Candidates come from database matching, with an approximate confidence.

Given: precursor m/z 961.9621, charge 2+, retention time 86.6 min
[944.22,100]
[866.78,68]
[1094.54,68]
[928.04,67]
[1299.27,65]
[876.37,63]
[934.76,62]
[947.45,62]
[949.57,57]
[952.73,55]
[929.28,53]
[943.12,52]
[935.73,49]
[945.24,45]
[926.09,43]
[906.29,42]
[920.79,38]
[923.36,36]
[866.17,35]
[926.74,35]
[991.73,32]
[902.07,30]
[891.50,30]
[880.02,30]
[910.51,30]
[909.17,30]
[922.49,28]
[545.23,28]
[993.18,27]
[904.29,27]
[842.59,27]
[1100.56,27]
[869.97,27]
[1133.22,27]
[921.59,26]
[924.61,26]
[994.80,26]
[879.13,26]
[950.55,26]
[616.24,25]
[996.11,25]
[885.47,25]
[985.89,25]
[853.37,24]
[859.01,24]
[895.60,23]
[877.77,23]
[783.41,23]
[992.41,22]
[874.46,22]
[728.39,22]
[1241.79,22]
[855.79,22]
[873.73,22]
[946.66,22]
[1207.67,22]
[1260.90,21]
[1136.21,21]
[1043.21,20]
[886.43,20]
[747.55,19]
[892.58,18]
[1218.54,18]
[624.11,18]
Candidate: VLDGDDTIFAEMAQELR
Conf.: 99%
Modifications: none; Calculated monoisotopic mass: 1921.9091 Da; Share of listed intensity explained: 16%; Bond coverage: 7 of 16; Order taken from the database: V1-T7, Q14-R17
Assignments:
545.23 → y4
616.24 → y5 +A
747.55 → y6 +M
876.37 → y7 +E
947.45 → y8 +A
1094.54 → y9 +F
1207.67 → y10 +I
952.73 → precursor-H2O²⁺

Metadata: Proteolysis was carried out with trypsin. Method used for fragmentation: CID. MS2 resolution: low (0.5 m/z tolerance).